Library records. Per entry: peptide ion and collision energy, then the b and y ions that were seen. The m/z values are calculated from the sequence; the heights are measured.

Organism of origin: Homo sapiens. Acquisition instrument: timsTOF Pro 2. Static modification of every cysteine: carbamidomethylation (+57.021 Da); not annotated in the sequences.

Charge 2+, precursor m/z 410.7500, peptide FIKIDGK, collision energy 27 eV
(204.134, 22) [y2] | (319.161, 75) [y3] | (432.245, 61) [y4] | (502.339, 39) [b4] | (560.340, 100) [y5] | (617.366, 21) [b5] | (673.424, 44) [y6] | (674.387, 35) [b6]

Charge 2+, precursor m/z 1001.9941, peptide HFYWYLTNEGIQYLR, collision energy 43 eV
(285.135, 66) [b2] | (288.203, 70) [y2] | (448.198, 91) [b3] | (579.325, 55) [y4] | (634.277, 100) [b4] | (692.409, 27) [y5] | (749.430, 32) [y6] | (797.341, 30) [b5]
(910.425, 12) [b6] | (992.516, 45) [y8] | (1011.472, 34) [b7] | (1093.564, 14) [y9] | (1125.515, 32) [b8] | (1206.648, 12) [y10] | (1254.558, 52) [b9] | (1369.711, 14) [y11]
(1552.722, 14) [b12] | (1555.790, 14) [y12]

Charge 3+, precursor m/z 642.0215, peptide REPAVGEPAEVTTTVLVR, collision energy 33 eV
(277.158, 25) [b5^2+] | (305.669, 40) [b6^2+] | (370.190, 15) [b7^2+] | (387.271, 41) [y3] | (418.717, 74) [b8^2+] | (454.235, 94) [b9^2+] | (454.241, 22) [b4] | (486.340, 44) [y4]
(553.309, 22) [b5] | (587.388, 39) [y5] | (593.346, 47) [y11^2+] | (610.331, 10) [b6] | (688.435, 55) [y6] | (739.373, 76) [b7] | (789.483, 100) [y7] | (888.551, 38) [y8]
(907.463, 24) [b9] | (1017.594, 11) [y9] | (1036.506, 22) [b10] | (1088.631, 11) [y10] | (1135.574, 52) [b11] | (1185.684, 48) [y11]

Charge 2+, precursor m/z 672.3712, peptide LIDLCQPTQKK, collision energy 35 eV
(342.202, 23) [b3] | (601.367, 100) [y5] | (743.376, 70) [b6] | (889.456, 52) [y7] | (1117.567, 25) [y9]

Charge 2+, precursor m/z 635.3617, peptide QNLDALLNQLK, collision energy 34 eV
(243.109, 19) [b2] | (356.193, 34) [b3] | (388.255, 30) [y3] | (471.220, 21) [b4] | (502.298, 19) [y4] | (615.382, 100) [y5] | (655.341, 11) [b6] | (728.466, 17) [y6]
(799.504, 29) [y7] | (882.468, 9) [b8] | (914.531, 41) [y8] | (1027.615, 44) [y9] | (1141.658, 19) [y10]